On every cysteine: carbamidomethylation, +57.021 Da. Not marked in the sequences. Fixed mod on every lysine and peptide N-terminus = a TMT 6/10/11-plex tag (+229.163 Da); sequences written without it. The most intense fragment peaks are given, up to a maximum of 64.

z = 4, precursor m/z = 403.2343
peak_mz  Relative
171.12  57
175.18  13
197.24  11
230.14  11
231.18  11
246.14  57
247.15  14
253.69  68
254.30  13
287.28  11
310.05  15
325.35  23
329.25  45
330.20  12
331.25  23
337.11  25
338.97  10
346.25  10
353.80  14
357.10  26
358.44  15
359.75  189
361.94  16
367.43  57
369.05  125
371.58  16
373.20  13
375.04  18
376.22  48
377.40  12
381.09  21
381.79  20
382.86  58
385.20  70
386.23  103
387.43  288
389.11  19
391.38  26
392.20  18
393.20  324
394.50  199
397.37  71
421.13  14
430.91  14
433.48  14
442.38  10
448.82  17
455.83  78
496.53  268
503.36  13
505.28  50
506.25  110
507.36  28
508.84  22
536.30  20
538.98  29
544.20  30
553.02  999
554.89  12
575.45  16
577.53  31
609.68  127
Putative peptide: VQHRPSGLIM[Oxidation]AR (99%)
Mass error: -0.3 ppm; Backbone bonds with an ion: 6 of 11; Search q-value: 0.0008; Protein match: Dual specificity mitogen-activated protein kinase kinase 2 (MAP2K2, P36507); Location: 89-100; Taxon: Homo sapiens; Neutral mass: 1608.908 Da
Interpreted peaks: 553.02 (b8^2); 393.20 (y3); 496.53 (b7^2); 609.68 (b9^2); 369.05 (b8^3); 506.25 (y4); 246.14 (y2); 329.25 (b1); 507.36 (y4 13C); 508.84 (y9^2)

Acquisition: Sample origin: Homo sapiens. Conditions of this sample: run type: fraction series; material: hiPSC-derived pancreatic endocrine cells and adult pancreatic islets (mixed in TMT pool); extract: basic pH reversed-phase peptide fraction. enzyme=trypsin. The instrument was Orbitrap Fusion, and the fragmentation method was CID. Fragment m/z values are accurate only to about 0.5.